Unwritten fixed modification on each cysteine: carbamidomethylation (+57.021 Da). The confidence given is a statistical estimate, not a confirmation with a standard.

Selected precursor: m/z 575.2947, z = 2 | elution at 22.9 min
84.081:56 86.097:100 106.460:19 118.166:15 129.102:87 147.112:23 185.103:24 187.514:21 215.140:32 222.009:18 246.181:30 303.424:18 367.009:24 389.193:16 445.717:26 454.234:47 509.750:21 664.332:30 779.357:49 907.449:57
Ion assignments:
y1 +K 147.112
y2 +V 246.181
y6 664.332
y7 +D 779.357
y8 +K 907.449
y8++ 454.234
y1-H2O 129.102
y8-NH3++ 445.717
y9-H2O++ 509.750
a2 215.140
immonium K-NH3 84.081
immonium L/I 86.097
Sequences that fit:
- IEKDTMGEVK	secure
Chemical formula: C48H84N12O18S
Intensity explained: 78%
Bonds covered: 5 of 9
From protein: Fumarate hydratase class II (fumC, A0ABM5M0W0)
Protein positions: 5-14
Stretches of unproven order: I1-E2, T5-E8

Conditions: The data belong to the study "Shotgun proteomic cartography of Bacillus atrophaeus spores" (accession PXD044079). The specimen is from Bacillus atrophaeus ATCC 9372. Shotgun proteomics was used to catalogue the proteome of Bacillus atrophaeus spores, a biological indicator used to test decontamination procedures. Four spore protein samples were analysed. Sample conditions: strain: ATCC 9372; material: spores; extract: SDS-PAGE single band, trypsin digest. Digestion enzyme: trypsin. Spectrometer: Q Exactive HF.